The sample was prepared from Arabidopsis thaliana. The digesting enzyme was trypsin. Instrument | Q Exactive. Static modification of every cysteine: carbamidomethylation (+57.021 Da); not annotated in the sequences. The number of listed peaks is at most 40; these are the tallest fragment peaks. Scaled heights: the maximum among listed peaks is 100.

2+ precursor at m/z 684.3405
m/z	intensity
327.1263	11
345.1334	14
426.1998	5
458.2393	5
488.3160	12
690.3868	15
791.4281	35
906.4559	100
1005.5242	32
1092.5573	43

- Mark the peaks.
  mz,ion
488.3160,y4
690.3868,y6 +SD
791.4281,y7 +T
906.4559,y8 +D
1005.5242,y9 +V
1092.5573,y10 +S

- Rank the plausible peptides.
  1. SSTSVDTSDSLLR [99%]

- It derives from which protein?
  (thale cress) hypothetical protein (AT9943_LOCUS21057, A0A7G2FHN1), residues 139 to 151 (not unique: other genes encoding it, 2).

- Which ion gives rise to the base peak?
  m/z 906.4559 is labelled y8, which refers to the last 8 residues (DTSDSLLR), charge 1+.

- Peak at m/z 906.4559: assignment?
  The peak at m/z 906.4559 belongs to y8, i.e. the last 8 residues (DTSDSLLR), charge 1+.

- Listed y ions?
  y4, y6, y7, y8, y9 and y10.